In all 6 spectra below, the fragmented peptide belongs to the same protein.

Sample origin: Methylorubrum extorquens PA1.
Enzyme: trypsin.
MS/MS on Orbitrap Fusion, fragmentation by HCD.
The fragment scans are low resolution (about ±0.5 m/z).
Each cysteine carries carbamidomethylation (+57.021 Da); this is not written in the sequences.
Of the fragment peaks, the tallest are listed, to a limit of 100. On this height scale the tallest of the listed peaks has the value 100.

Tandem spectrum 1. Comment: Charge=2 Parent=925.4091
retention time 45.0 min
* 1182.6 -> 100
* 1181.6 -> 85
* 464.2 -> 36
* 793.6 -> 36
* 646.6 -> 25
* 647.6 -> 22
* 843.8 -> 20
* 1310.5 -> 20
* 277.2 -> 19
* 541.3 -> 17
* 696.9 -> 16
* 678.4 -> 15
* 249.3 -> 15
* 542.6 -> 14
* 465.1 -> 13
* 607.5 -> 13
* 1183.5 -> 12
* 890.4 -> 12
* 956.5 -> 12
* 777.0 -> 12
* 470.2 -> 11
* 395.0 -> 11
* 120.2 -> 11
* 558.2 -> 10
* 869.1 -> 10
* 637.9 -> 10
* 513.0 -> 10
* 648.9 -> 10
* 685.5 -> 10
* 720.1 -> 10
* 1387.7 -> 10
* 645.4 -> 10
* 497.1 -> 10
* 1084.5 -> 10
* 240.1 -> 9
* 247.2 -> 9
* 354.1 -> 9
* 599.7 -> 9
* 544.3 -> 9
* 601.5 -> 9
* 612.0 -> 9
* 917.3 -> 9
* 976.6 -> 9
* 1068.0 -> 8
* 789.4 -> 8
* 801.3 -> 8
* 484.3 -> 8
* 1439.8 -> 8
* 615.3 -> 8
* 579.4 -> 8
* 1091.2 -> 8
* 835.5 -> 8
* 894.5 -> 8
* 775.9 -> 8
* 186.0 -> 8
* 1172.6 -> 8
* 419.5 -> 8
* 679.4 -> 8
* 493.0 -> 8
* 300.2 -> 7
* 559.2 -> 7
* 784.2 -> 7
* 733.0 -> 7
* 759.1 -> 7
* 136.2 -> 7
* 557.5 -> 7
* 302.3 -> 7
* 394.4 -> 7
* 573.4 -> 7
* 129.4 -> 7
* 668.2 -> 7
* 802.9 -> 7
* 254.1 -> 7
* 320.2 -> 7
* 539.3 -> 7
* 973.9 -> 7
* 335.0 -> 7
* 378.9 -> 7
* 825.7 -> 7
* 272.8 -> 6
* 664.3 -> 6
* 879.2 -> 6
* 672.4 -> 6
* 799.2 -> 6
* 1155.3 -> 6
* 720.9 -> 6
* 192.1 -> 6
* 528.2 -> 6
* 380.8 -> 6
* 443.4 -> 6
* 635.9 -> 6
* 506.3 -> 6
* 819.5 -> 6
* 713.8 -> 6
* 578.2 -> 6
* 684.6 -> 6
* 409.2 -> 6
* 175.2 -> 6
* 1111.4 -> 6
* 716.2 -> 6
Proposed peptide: YTFEQPKYDVDECR (prob. 99%)
Explained peaks: {"1181.6": "y_9", "464.2": "y_3", "793.6": "y_12^2+", "541.3": "b_4", "678.4": "y_5", "465.1": "y_3 13C", "956.5": "y_7", "120.2": "imm F", "720.1": "y_11^2+", "1084.5": "y_8", "247.2": "b_2-H2O", "579.4": "y_4", "894.5": "b_7", "1172.6": "b_9", "679.4": "y_5 13C", "394.4": "b_3-H2O", "175.2": "y_1"}

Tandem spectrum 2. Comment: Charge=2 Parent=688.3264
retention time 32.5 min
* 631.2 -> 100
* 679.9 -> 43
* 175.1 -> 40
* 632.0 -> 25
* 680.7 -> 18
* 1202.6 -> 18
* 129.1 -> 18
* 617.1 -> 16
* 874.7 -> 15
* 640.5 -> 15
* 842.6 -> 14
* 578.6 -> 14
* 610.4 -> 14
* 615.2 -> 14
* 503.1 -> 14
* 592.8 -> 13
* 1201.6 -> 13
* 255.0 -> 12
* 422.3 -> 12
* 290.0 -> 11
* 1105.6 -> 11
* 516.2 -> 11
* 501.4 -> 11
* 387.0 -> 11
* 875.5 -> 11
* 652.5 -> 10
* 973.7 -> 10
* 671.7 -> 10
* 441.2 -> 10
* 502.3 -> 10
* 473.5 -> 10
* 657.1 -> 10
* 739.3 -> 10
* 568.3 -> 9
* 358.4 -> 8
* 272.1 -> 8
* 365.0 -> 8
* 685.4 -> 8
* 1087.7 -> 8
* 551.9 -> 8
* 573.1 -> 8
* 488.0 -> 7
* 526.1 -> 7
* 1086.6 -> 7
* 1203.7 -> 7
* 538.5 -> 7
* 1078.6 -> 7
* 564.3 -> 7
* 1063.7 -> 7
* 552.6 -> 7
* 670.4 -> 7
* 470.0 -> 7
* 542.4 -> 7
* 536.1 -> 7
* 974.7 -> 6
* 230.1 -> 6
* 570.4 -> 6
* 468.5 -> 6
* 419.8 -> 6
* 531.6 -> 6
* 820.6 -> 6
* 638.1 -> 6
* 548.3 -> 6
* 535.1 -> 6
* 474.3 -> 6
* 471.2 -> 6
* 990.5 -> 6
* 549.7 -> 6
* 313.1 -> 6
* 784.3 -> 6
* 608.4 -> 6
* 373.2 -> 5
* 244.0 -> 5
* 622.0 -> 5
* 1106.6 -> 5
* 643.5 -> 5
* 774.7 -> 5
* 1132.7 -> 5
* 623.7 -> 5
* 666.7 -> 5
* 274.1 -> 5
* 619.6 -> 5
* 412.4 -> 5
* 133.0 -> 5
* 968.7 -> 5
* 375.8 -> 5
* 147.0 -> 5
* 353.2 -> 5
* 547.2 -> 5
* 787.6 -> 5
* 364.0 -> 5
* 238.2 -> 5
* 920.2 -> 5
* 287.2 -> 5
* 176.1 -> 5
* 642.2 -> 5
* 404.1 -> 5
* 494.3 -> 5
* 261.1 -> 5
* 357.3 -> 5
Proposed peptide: DRDDEQTILDR (prob. 99%)
Explained peaks: {"631.2": "b_5", "175.1": "y_1", "632.0": "b_5 13C", "617.1": "y_5", "1201.6": "b_10", "255.0": "b_2-NH3", "290.0": "y_2", "516.2": "y_4", "387.0": "b_3", "244.0": "a_2"}

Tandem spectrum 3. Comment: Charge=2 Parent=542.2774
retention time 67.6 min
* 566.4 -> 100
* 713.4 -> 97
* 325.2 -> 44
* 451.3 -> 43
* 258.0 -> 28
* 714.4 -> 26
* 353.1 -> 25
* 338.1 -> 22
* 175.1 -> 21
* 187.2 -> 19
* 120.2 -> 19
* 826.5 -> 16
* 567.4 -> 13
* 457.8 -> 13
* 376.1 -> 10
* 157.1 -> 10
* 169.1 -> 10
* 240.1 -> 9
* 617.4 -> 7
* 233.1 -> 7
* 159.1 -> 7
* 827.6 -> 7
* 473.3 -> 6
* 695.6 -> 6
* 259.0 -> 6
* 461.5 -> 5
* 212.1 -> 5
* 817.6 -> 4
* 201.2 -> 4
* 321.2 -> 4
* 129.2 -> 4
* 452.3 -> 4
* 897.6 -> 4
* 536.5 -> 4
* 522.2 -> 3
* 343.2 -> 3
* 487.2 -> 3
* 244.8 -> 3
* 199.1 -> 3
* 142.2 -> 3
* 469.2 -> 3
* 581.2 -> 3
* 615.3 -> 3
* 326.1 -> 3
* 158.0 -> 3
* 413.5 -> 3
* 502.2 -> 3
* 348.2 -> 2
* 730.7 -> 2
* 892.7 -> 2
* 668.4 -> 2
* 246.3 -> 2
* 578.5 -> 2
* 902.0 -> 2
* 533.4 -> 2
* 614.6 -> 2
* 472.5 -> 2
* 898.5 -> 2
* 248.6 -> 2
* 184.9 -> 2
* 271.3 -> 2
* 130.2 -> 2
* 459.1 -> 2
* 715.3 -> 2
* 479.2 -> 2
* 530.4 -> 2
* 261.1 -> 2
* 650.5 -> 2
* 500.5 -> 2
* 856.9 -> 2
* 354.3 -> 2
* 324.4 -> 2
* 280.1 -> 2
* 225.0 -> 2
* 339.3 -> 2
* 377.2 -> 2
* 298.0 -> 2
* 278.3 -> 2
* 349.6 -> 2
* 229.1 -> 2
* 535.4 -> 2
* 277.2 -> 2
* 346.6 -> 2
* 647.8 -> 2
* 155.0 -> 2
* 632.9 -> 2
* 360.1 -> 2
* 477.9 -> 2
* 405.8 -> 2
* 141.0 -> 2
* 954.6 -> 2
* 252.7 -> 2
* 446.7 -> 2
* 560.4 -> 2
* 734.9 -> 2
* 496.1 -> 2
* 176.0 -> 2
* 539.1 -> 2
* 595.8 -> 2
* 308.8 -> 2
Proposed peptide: EGALFDIYR (prob. 99%)
Explained peaks: {"566.4": "y_4", "713.4": "y_5", "451.3": "y_3", "258.0": "b_3", "714.4": "y_5 13C", "338.1": "y_2", "175.1": "y_1", "187.2": "b_2", "120.2": "imm F", "826.5": "y_6", "567.4": "y_4 13C", "157.1": "y_1-H2O", "169.1": "b_2-H2O", "240.1": "b_3-H2O", "159.1": "a_2", "827.6": "y_6 13C", "321.2": "y_2-NH3", "452.3": "y_3 13C", "897.6": "y_7", "343.2": "a_4", "615.3": "b_6-H2O", "898.5": "y_7 13C"}

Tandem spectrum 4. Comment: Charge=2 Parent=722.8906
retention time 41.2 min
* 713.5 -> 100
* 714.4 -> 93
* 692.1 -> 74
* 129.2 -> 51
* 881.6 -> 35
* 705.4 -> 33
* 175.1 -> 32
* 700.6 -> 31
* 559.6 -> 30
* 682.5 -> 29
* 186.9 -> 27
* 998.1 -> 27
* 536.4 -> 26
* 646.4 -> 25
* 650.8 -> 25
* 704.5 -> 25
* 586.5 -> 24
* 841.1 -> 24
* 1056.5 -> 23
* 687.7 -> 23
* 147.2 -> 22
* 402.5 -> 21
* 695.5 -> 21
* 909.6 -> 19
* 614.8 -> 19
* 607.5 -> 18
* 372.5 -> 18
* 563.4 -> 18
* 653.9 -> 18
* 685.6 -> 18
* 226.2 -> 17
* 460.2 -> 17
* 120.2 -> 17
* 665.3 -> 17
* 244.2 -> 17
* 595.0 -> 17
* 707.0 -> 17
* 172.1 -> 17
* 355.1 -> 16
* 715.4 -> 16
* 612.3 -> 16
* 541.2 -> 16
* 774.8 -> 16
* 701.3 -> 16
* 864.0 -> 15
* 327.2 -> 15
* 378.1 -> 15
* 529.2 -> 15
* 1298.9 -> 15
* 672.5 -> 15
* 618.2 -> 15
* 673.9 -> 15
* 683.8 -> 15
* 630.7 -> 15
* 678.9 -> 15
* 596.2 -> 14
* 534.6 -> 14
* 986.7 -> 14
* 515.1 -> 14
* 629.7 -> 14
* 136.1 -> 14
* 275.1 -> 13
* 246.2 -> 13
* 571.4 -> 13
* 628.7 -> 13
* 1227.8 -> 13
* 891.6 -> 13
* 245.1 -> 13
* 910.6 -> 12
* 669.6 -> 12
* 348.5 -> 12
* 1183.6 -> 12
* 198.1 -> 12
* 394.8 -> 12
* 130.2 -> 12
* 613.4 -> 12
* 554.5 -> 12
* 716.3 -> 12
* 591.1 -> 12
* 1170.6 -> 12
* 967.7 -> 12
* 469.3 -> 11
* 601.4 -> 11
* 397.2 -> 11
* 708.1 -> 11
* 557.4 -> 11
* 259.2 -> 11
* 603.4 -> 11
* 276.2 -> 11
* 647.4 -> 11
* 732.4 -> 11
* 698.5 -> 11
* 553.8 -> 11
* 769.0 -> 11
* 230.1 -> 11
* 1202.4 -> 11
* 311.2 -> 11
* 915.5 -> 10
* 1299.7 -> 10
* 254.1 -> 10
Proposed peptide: RGVPMATPVFNGAK (prob. 98%)
Explained peaks: {"713.5": "b_7", "129.2": "a_1 or y_1-H2O", "881.6": "a_9", "536.4": "y_5", "147.2": "y_1", "695.5": "b_7-H2O", "909.6": "b_9", "120.2": "imm F", "612.3": "b_6", "541.2": "b_5", "1227.8": "b_12", "891.6": "b_9-H2O", "910.6": "b_9 13C", "1170.6": "b_11", "732.4": "y_7"}

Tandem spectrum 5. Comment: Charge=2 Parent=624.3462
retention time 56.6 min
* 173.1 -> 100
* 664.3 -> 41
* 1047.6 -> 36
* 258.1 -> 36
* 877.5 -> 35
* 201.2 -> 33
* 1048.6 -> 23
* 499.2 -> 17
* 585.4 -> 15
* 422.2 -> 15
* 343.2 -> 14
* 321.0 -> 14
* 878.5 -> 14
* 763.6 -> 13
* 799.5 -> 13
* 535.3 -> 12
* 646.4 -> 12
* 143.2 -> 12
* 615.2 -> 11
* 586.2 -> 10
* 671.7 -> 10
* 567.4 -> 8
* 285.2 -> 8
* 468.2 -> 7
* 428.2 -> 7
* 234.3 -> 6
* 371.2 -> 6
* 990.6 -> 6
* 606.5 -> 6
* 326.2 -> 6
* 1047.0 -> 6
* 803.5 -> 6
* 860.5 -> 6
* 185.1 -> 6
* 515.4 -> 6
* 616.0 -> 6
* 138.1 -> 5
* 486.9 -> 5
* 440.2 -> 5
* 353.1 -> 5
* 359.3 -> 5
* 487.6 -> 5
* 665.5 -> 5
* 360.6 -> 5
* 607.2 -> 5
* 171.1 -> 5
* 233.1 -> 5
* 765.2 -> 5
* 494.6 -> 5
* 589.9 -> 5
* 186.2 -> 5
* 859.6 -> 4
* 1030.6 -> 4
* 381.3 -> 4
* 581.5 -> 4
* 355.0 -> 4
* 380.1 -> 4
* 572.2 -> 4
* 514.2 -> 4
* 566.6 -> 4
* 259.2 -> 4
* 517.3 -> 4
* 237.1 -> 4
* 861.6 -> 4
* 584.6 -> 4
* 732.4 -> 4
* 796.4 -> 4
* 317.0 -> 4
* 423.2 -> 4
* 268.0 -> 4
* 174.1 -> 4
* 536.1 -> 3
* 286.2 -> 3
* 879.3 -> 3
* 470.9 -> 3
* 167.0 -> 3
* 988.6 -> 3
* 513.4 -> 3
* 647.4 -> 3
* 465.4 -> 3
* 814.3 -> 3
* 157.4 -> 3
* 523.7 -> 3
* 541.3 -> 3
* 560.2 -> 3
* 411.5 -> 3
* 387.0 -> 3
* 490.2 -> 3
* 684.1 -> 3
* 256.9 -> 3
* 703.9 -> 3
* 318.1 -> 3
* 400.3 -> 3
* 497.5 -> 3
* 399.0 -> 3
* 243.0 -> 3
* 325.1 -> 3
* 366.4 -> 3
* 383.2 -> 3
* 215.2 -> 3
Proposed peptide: SLGLNVELTSSK (prob. 99%)
Explained peaks: {"173.1": "a_2", "664.3": "y_6", "1047.6": "y_10", "258.1": "b_3", "877.5": "y_8", "201.2": "b_2", "1048.6": "y_10 13C", "422.2": "y_4", "343.2": "a_4", "321.0": "y_3", "878.5": "y_8 13C", "763.6": "y_7", "535.3": "y_5", "646.4": "y_6-H2O", "615.2": "precursor-H2O^2+", "468.2": "b_5-NH3", "234.3": "y_2", "371.2": "b_4", "990.6": "y_9", "665.5": "y_6 13C", "1030.6": "y_10-NH3", "517.3": "y_5-H2O", "423.2": "y_4 13C"}

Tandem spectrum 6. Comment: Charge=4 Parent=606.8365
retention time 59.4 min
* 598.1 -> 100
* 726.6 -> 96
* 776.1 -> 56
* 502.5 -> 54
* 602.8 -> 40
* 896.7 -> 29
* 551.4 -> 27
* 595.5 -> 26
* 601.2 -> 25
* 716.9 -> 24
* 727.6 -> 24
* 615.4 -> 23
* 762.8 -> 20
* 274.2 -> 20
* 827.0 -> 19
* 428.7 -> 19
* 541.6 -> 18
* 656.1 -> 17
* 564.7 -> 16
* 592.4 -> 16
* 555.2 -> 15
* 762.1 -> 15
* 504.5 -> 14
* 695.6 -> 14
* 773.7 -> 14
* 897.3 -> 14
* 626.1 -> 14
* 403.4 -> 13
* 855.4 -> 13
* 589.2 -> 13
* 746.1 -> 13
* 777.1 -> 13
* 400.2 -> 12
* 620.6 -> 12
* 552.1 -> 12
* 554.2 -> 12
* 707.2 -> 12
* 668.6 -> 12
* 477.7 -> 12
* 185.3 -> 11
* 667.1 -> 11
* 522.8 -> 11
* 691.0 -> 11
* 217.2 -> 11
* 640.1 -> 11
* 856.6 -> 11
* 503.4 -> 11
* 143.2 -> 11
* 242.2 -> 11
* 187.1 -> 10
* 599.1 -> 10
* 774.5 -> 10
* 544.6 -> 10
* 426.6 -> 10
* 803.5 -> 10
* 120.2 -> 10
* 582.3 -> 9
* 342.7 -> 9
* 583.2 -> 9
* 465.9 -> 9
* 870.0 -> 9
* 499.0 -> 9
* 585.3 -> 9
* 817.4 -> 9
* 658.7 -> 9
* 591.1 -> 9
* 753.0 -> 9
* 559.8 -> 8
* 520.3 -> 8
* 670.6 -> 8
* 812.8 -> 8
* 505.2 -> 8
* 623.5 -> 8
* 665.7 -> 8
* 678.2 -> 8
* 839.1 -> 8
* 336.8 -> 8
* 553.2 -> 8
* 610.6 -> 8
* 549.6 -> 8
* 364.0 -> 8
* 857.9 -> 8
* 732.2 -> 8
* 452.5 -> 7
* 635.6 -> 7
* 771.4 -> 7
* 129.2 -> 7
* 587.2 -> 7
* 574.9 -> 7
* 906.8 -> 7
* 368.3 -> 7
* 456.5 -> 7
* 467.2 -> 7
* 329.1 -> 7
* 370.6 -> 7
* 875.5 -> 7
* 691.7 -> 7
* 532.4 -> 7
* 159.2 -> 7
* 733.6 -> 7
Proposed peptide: ASDVRDTSLRVPPGVTGTIVEVR (prob. 99%)
Explained peaks: {"726.6": "b_14^2+", "776.1": "b_15^2+", "502.5": "y_4", "601.2": "b_11^2+", "615.4": "y_5", "274.2": "y_2 or b_3", "773.7": "y_7", "403.4": "y_3", "855.4": "b_17^2+", "503.4": "y_4 13C", "159.2": "b_2"}

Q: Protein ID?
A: DNA-directed RNA polymerase subunit beta (rpoB, A9W8N8).

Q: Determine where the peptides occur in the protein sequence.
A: YTFEQPKYDVDECR (77-90), EGALFDIYR (368-376), ASDVRDTSLRVPPGVTGTIVEVR (917-939), DRDDEQTILDR (966-976), RGVPMATPVFNGAK (1194-1207), SLGLNVELTSSK (1348-1359).

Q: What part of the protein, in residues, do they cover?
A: 83 of its 1376 residues (6%).